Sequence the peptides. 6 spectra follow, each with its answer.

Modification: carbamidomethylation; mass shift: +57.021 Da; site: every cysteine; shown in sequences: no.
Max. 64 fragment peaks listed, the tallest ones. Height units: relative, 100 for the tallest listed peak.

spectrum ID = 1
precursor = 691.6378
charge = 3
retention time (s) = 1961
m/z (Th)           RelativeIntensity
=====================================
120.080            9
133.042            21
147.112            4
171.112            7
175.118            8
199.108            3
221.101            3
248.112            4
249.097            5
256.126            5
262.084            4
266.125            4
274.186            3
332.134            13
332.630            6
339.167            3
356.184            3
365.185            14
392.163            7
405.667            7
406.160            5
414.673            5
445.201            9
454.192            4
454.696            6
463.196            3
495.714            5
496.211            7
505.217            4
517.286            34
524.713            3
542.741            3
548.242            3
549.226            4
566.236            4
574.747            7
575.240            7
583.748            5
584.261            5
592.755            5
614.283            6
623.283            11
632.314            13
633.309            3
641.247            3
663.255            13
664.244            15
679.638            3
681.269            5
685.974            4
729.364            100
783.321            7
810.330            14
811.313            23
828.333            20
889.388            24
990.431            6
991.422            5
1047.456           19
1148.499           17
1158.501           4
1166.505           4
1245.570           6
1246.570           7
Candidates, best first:
- QHYHDFPTGTCPDGWVR, 0.99
Monoisotopic mass: 2071.8959 Da; Mass error: -2.1 ppm; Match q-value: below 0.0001; Measured neutral mass: 2071.892 Da; Residues the ladder does not order: Q1-H2, Y3-H4, G14-W15
Peak identities: imm F 120.08, imm C(cam) 133.04, int PT-CO 171.11, y1 175.12, int PT 199.11, b2-H2O 248.11, b2-NH3 249.10, int PTG 256.13, int TC 262.08, b2 266.13, y2 274.19, b5-H2O²⁺ 332.13, b5-NH3²⁺ 332.63, y6-H2O²⁺ 356.18, y6²⁺ 365.19, b6-H2O²⁺ 405.67, b6-NH3²⁺ 406.16, b6²⁺ 414.67, y7²⁺ 445.20, b7-H2O²⁺ 454.19, b7-NH3²⁺ 454.70, b7²⁺ 463.20, y8²⁺ 495.71, b8-NH3²⁺ 505.22, y4 517.29, b4-H2O 548.24, b4-NH3 549.23, b4 566.24, y10²⁺ 574.75, b10-H2O²⁺ 583.75, b10²⁺ 592.76, y11-H2O²⁺ 614.28, y11²⁺ 623.28, y5 632.31, b5-H2O 663.26, b5-NH3 664.24, b5 681.27, prec-NH3³⁺ 685.97, y6 729.36, b6-H2O 810.33, b6-NH3 811.31, b6 828.33, y7 889.39, y8 990.43, y9 1047.46, y10 1148.50, b10-H2O 1166.51, y11 1245.57, y11+i 1246.57

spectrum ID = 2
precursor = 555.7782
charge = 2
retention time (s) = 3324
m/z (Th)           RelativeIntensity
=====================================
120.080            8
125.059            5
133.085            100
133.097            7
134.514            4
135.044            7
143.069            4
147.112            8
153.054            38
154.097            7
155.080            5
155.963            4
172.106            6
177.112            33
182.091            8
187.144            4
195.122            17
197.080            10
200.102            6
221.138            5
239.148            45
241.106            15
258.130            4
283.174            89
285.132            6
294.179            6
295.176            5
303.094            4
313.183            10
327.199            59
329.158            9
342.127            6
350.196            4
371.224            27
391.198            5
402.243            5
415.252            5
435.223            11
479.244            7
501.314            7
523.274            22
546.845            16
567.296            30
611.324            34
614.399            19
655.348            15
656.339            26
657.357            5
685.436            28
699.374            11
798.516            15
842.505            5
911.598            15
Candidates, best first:
- (-17.03)-QETLSQFFK, 0.90
Monoisotopic mass: 1109.5393 Da; Mass error: +2.3 ppm; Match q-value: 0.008; Measured neutral mass: 1109.542 Da; Residues the ladder does not order: Q1-T3, S5-F7
Peak identities: imm F 120.08, y1 147.11, y2 294.18, b3 342.13, y5 656.34

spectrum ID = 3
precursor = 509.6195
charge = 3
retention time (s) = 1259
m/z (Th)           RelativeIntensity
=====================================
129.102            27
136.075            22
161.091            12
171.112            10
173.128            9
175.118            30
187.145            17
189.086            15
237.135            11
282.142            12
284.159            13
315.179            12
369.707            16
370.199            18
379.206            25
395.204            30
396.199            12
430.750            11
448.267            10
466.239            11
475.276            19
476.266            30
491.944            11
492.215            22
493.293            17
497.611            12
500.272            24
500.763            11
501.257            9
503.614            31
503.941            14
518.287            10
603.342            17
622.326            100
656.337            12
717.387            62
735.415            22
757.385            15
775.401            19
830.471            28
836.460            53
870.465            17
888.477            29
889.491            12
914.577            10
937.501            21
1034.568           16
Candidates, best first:
- QKVHPTTIINGYR, 0.99
Monoisotopic mass: 1525.8365 Da; Mass error: +0.1 ppm; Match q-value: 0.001; Measured neutral mass: 1525.837 Da; Residues the ladder does not order: Q1-H4, I9-N10, G11-Y12
Peak identities: imm Y 136.08, y1 175.12, int VH 237.14, y3 395.20, b4-H2O 475.28, b4-NH3 476.27, y4-NH3 492.22, b4 493.29, prec-H2O³⁺ 503.61, prec-NH3³⁺ 503.94, y5 622.33, y6 735.42, b7-NH3 775.40, y7 836.46, b8-NH3 888.48, y8 937.50, y9 1034.57

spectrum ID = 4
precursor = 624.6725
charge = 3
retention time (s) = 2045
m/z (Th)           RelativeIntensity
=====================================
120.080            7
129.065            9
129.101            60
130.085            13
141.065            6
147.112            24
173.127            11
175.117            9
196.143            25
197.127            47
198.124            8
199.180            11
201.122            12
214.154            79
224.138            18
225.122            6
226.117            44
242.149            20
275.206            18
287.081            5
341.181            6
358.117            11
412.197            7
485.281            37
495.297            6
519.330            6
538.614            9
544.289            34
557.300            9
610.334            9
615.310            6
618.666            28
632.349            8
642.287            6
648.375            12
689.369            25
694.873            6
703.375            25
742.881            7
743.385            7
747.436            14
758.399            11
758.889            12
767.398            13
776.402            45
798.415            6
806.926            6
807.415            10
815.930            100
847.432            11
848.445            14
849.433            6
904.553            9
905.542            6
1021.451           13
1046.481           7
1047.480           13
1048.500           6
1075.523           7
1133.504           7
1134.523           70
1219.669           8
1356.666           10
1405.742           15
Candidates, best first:
- QLPQWTENKVEMIKK, 0.99
Monoisotopic mass: 1870.9975 Da; Mass error: -1.0 ppm; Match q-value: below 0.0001; Measured neutral mass: 1870.996 Da; Residues the ladder does not order: Q1-L2, T6-E7, N8-K9, M12-I13
Peak identities: y1-H2O 129.10, y1-NH3 130.09, y1 147.11, int PQ-CO 198.12, a2 214.15, b2-H2O 224.14, b2-NH3 225.12, int PQ 226.12, b2 242.15, y2 275.21, int PQW 412.20, y8²⁺ 495.30, y4 519.33, y13³⁺ 544.29, y10²⁺ 610.33, prec-H2O³⁺ 618.67, int PQWTE 642.29, y5 648.38, y11²⁺ 703.38, y6 747.44, y12-H2O²⁺ 758.40, y12-NH3²⁺ 758.89, y12²⁺ 767.40, y13-H2O²⁺ 806.93, y13-NH3²⁺ 807.42, y13²⁺ 815.93, y10 1219.67, y11 1405.74

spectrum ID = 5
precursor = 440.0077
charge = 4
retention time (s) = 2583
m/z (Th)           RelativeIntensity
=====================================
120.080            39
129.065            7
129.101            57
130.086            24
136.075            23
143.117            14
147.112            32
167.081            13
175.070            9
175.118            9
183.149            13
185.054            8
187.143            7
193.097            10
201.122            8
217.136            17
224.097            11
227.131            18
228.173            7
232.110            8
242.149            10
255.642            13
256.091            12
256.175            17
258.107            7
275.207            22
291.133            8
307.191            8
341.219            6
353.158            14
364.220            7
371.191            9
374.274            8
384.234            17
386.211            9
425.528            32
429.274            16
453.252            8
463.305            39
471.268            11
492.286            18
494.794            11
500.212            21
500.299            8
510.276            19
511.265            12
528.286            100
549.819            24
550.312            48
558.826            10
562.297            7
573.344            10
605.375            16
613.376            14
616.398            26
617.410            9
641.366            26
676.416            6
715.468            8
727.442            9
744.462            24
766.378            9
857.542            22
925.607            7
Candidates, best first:
- RVQSGIQMLQEIVKK, 0.99
Monoisotopic mass: 1756.0029 Da; Mass error: -0.7 ppm; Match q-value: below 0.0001; Measured neutral mass: 1756.002 Da; Residues the ladder does not order: R1-V2, E11-I12
Peak identities: b2-NH3²⁺ 120.08, y1-H2O 129.10, y1-NH3 130.09, y1 147.11, b4-H2O²⁺ 227.13, int IQ 242.15, b5-H2O²⁺ 255.64, b2 256.18, int QE 258.11, y2 275.21, y6-NH3²⁺ 364.22, int LQE 371.19, y3 374.27, b3 384.23, y7²⁺ 429.27, b4-H2O 453.25, b4 471.27, y8²⁺ 494.79, b5-H2O 510.28, b5-NH3 511.27, b5 528.29, y9-H2O²⁺ 549.82, y9-NH3²⁺ 550.31, y9²⁺ 558.83, a6 613.38, y5 616.40, b6 641.37, y6 744.46, y7 857.54

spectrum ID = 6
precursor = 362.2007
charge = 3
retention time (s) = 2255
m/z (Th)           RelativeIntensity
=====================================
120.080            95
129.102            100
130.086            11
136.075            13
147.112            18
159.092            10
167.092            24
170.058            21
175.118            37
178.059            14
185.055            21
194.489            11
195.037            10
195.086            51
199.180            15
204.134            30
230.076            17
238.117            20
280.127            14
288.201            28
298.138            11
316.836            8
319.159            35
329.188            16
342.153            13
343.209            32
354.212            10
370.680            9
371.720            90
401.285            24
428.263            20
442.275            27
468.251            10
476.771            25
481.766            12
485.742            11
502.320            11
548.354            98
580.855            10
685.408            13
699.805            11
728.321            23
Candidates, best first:
- DNIGHFILR, 0.99
Monoisotopic mass: 1083.5825 Da; Mass error: -2.1 ppm; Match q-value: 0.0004; Measured neutral mass: 1083.580 Da; Residues the ladder does not order: D1-N2
Peak identities: imm F 120.08, int GH-CO 167.09, y1 175.12, int GH 195.09, b2 230.08, y2 288.20, int GHF 342.15, y5²⁺ 343.21, y6²⁺ 371.72, y3 401.29, y7²⁺ 428.26, y8-NH3²⁺ 476.77, y4 548.35, y5 685.41

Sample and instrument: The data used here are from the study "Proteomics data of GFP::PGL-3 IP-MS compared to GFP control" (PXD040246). This one is from Caenorhabditis elegans. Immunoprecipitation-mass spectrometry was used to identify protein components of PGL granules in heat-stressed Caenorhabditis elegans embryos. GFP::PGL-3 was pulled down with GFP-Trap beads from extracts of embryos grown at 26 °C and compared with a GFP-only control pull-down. Experimental condition: material: embryos; treatment: heat stress (26 °C); extract: GFP-Trap immunoprecipitation. The peptides result from digestion with trypsin. The peptide ions were fragmented by HCD; the mass spectrometer was Orbitrap Exploris 480.